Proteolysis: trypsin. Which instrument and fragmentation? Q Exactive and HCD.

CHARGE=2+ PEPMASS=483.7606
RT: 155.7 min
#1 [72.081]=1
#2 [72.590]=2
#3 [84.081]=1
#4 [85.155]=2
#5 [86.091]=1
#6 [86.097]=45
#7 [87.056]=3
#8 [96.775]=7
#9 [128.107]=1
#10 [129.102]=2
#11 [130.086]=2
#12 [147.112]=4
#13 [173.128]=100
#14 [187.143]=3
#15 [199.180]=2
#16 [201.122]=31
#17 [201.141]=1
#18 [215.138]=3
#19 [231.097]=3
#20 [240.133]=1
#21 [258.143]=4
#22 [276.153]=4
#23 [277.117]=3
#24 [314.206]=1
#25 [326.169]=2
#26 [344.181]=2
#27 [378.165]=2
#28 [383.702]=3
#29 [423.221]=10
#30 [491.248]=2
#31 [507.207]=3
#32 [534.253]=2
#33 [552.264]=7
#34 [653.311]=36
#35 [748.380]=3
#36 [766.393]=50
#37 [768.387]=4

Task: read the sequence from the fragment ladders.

Charge 2+ and m/z 483.7606 put the neutral mass of the precursor at 965.507 Da.

y ladder, read from the C-terminal end, beginning with water plus a proton (19.018):
y1 147.112: +128.094 = K
y2 276.153: +129.041 = E
y3 423.221: +147.068 = F
y4 552.264: +129.043 = E
y5 653.311: +101.047 = T
y6 766.393: +113.082 = L/I
The whole peptide (MH+) lies 200.12 above the last y ion, matching maybe L/I + S, or T + V; order not shown

With a proton (1.007) as the starting point, the b ladder from the N-terminus reads:
b2 201.122: +200.115 = maybe L/I + S, or T + V; order not shown
b3 314.206: +113.084 = L/I

So far the sequence reads <200.115>LTEFEK, with masses in place of the unread parts. Read L as L or I.

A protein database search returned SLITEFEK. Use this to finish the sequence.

200.115 = SL (calculated 200.116)
Peptide mass: 965.507 Da (calculated).

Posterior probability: 0.99
Peaks accounted for: 147.11 -> y1, 276.15 -> y2, 423.22 -> y3, 552.26 -> y4, 653.31 -> y5, 766.39 -> y6, 383.70 -> y6 2+, 201.12 -> b2, 314.21 -> b3, 129.10 -> y1-H2O, 130.09 -> y1-NH3, 258.14 -> y2-H2O, 534.25 -> y4-H2O, 748.38 -> y6-H2O, 173.13 -> a2, 187.14 -> IT-CO internal, 215.14 -> IT internal, 231.10 -> TE internal, 277.12 -> EF internal, 326.17 -> ITE-H2O internal, 344.18 -> ITE internal, 378.17 -> TEF internal, 491.25 -> ITEF internal, 507.21 -> TEFE internal, 84.08 -> imm. K-NH3, 86.10 -> imm. L/I